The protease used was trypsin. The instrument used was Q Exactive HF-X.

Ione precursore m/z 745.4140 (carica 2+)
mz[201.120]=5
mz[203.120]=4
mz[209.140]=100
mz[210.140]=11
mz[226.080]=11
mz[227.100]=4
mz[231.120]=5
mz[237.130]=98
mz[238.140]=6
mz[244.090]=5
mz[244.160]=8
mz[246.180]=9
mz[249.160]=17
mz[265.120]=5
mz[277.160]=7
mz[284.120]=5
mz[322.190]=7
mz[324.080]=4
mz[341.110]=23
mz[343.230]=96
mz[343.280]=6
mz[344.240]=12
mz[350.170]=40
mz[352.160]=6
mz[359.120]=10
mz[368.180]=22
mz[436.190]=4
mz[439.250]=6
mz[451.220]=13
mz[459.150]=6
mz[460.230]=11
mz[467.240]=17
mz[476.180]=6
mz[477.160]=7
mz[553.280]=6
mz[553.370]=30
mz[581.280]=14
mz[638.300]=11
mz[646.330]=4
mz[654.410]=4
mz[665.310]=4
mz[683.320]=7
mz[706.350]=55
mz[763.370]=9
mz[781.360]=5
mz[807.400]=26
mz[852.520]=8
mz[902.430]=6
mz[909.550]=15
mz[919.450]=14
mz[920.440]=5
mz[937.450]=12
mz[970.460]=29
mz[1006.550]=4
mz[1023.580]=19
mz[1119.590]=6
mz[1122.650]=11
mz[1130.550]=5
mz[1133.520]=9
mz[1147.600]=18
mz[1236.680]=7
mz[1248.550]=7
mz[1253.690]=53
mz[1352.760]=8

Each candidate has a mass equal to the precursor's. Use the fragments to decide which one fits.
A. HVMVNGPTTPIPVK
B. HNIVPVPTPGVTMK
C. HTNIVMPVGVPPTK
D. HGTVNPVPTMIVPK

A
Matched b and y ion counts: 17 for A, 1 for B, 1 for C and 3 for D.

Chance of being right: 99%
Interpreted peaks:
| m/z | ion |
|---|---|
| 209.14 | a2 |
| 237.13 | b2 |
| 246.18 | y2 |
| 343.23 | y3 |
| 350.17 | b3-H2O |
| 368.18 | b3 |
| 439.25 | a4 |
| 460.23 | b9-H2O++ |
| 467.24 | b4 |
| 553.37 | y5 |
| 581.28 | b5 |
| 638.30 | b6 |
| 654.41 | y6 |
| 852.52 | y8 |
| 909.55 | y9 |
| 919.45 | b9-H2O |
| 920.44 | b9-NH3 |
| 937.45 | b9 |
| 1006.55 | y10-NH3 |
| 1023.58 | y10 |
| 1119.59 | a11 |
| 1122.65 | y11 |
| 1130.55 | b11-NH3 |
| 1147.60 | b11 |
| 1236.68 | y12-NH3 |
| 1253.69 | y12 |
| 1352.76 | y13 |